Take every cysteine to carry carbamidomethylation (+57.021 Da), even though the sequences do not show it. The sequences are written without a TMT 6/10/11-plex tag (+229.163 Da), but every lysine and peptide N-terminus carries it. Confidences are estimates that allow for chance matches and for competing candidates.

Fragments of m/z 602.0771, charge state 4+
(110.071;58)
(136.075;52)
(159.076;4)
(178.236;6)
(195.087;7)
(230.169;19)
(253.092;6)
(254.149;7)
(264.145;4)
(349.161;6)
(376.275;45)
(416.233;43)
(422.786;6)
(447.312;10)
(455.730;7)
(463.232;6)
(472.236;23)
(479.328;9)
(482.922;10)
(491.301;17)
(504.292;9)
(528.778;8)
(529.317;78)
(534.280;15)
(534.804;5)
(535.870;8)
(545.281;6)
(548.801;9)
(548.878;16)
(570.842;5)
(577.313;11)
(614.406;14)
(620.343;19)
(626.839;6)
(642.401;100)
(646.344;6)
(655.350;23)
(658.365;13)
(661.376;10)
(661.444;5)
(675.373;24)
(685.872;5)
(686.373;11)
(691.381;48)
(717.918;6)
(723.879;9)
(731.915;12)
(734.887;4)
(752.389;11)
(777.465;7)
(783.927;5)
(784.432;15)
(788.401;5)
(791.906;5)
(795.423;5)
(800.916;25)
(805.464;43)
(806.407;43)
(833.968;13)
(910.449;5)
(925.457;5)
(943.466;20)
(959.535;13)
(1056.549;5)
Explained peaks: y_1 +K 376.275, y_2 +D 491.301, y_3 +E 620.343, y_4 +A 691.381, y_5 +N(deam) 806.407, y_6 +H 943.466, y_6²⁺ 472.236, y_7 +I 1056.549, y_7²⁺ 528.778, y_9²⁺ +PV 626.839, y_10²⁺ +G 655.350, y_11²⁺ +H 723.879, y_11³⁺ 482.922, y_12²⁺ +G 752.389, y_13²⁺ +P 800.916, y_13³⁺ 534.280, b_2 +AD 416.233, b_3 +I 529.317, b_4 +I 642.401, b_5 +Y 805.464, b_7 +PG 959.535, b_8²⁺ +H 548.801, b_9²⁺ +G 577.313, b_11²⁺ +PV 675.373, b_12²⁺ +I 731.915, y_5-H2O 788.401, y_6-H2O 925.457, y_6-H2O²⁺ 463.232, y_10-H2O²⁺ 646.344, y_13-H2O²⁺ 791.906, a_4 614.406, a_5 777.465, GH internal 195.087, HN(deam) internal 253.092, GPV internal 254.149, PGHG internal 349.161, PGHGPV internal 545.281, immonium H 110.071, immonium Y 136.075, whole tag 230.169
Top candidate: ADIIYPGHGPVIHN(deam)AEDK
Confidence in the match: 99%
Modified residues: deamidation on N14
Elemental formula: C103[13C]8H171N25[15N]2O32
Intensity explained: 82%
Cleavages seen: 15 of 17
Precursor neutral mass: 2404.279 Da
Residues the ladder does not order: A1-D2, P10-V11

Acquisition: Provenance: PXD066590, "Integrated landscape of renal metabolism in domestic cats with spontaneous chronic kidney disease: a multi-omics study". Species of origin: Felis catus. Experimental condition: material: kidney cortex. The peptides come from proteins digested with trypsin. Data were collected on Orbitrap Fusion Lumos.